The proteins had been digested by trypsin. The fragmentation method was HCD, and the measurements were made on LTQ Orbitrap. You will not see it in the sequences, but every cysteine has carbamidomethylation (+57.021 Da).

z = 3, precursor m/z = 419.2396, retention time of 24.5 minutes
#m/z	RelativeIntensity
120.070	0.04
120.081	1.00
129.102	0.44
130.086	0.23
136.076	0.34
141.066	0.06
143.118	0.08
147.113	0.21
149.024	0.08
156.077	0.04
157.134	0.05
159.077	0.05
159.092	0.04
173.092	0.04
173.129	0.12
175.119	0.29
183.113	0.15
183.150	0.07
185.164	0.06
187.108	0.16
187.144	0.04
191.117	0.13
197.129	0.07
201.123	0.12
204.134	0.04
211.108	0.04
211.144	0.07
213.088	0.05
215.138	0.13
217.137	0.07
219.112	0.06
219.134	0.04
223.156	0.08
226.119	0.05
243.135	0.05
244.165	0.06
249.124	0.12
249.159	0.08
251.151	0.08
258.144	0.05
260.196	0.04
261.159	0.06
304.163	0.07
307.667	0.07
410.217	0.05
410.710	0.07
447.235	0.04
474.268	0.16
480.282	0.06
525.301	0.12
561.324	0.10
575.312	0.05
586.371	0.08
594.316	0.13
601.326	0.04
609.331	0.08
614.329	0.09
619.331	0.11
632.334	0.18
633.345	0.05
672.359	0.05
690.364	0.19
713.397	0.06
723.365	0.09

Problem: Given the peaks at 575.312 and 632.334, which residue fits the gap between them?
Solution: Peak-to-peak difference 57.022; matches glycine (G), residue mass 57.021.

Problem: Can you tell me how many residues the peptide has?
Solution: 12 amino acid residues.

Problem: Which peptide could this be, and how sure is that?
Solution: ADKPLVGTGIER, firm, 99%

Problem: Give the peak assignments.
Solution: 159.08 -> a2, 175.12 -> y1, 304.16 -> y2, 307.67 -> y6-H2O 2+, 474.27 -> y4, 525.30 -> b5, 575.31 -> y5, 614.33 -> y6-H2O, 632.33 -> y6, 713.40 -> y7-H2O